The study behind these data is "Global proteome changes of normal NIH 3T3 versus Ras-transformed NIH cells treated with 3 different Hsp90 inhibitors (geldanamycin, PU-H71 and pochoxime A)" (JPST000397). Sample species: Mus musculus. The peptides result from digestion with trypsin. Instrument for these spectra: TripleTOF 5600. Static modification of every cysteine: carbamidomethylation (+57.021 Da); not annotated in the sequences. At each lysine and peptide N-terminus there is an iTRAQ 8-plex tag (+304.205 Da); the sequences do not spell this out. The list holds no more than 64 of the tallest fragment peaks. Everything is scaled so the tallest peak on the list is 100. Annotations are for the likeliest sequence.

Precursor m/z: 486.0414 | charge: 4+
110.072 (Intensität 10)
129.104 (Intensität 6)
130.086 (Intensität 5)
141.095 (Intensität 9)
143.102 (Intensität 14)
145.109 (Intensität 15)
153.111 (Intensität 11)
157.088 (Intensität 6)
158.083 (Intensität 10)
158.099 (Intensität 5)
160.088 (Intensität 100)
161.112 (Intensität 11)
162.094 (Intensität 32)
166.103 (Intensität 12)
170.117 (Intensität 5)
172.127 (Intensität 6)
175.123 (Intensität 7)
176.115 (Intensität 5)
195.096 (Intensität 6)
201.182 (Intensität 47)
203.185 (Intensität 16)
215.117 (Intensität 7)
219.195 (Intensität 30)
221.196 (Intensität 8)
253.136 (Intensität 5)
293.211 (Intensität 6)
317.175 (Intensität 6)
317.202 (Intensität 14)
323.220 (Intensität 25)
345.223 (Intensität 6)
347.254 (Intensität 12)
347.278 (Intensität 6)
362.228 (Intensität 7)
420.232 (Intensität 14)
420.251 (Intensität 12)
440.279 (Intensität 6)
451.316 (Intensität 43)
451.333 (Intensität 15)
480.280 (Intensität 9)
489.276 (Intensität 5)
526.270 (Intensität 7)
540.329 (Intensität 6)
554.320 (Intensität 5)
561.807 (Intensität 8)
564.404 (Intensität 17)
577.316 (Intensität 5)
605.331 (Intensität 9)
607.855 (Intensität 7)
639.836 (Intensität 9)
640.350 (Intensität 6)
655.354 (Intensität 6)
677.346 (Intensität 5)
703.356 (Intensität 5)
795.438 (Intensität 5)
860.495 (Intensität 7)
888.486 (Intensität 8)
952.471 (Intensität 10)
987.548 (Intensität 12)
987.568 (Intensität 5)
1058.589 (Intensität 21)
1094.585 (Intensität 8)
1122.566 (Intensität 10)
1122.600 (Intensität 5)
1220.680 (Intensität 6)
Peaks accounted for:
y1 451.316
y2 564.404
b1 420.232
b5 952.471
b6^2 526.270
b7 1122.600
b7^2 561.807
b9^2 639.836
b6-CH4SO 987.548
b7-CH4SO 1058.589
a7 1094.585
Rank 1: DM(+15.99)RQTVAVGVIK (90%)
Elemental formula: C70[13C]14H149N23[15N]2O24S; Monoisotopic mass: 1940.1338 Da; Precursor mass error: +1.4 ppm; Matched intensity: 20%; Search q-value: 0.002; Residues the ladder does not order: M2-T5, V8-G9